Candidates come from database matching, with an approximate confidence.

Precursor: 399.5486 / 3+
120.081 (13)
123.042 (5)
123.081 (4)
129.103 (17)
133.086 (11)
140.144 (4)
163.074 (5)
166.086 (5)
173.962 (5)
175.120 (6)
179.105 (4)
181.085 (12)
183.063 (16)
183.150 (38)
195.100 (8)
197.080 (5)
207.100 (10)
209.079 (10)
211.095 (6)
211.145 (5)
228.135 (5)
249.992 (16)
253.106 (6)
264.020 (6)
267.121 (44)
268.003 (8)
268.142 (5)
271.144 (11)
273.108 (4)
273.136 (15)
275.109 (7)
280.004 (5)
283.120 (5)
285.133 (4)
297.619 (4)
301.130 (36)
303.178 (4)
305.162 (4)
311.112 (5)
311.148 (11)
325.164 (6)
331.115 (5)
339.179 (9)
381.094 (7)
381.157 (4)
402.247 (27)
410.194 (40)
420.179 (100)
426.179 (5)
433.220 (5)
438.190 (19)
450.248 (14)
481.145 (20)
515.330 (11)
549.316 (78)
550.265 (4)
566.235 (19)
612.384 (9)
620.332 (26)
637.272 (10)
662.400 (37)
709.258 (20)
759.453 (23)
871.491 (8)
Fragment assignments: {"120.081": "immonium F", "166.086": "y1", "183.150": "internal PI-CO", "211.145": "internal PI", "228.135": "internal VQ", "273.136": "a2", "283.120": "b2-H2O", "301.130": "b2", "305.162": "y2-NH3", "410.194": "a3", "420.179": "b3-H2O", "433.220": "y3-NH3", "438.190": "b3", "450.248": "y3", "549.316": "y4", "662.400": "y5", "759.453": "y6"}
Top candidate: HYHPIVQRF, 0.99
Mods: none; Chemical formula: C57H81N17O12; Theoretical neutral mass: 1195.6251 Da; Precursor error: -0.9 ppm; Protein's organism: Homo sapiens; Neutral mass: 1195.624 Da

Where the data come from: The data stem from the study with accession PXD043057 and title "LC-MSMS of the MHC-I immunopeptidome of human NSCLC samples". Derived from Homo sapiens. Sample conditions: material: lung tumor tissue; clinical group: non-small cell lung carcinoma; extract: MHC class I immunoprecipitation (W6/32), eluted peptides. Enzyme: none (no digestion step). Spectrometer: orbitrap.